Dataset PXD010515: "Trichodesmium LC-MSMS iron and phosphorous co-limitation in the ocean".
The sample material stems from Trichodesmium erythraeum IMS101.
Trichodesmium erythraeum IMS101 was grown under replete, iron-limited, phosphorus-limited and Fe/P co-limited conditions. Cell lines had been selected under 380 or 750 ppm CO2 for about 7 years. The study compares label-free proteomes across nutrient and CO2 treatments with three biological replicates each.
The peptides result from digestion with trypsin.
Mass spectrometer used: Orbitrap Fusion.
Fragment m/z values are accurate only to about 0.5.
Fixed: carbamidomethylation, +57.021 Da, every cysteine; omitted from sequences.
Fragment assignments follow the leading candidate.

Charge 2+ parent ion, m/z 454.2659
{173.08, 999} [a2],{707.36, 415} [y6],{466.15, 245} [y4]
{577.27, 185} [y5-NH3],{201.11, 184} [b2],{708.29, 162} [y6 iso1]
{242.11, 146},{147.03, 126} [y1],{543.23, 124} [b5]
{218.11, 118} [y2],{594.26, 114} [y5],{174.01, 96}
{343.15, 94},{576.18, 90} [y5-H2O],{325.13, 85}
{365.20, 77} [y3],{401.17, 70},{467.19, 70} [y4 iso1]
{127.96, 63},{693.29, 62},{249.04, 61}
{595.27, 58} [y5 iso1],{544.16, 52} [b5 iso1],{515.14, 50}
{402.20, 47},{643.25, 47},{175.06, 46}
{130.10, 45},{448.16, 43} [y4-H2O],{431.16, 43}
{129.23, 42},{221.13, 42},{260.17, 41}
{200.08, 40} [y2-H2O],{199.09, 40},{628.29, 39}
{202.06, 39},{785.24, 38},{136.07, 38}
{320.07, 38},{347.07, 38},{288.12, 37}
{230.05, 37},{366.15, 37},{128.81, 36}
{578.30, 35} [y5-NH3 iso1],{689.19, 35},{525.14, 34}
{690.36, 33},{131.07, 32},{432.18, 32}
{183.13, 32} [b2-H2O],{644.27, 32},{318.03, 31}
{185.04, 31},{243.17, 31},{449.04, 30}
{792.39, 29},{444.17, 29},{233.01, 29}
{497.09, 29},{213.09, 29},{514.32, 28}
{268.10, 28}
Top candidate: SILQTFAK
Assignment confidence: firm, 99%
Runners-up: nothing close
Chemical formula: C42H70N10O12; Share of listed intensity explained: 61%; Bond coverage: 6 of 7; From protein: Glycogen debranching enzyme, putative (Tery_2589, Q111N8); Neutral mass: 906.517 Da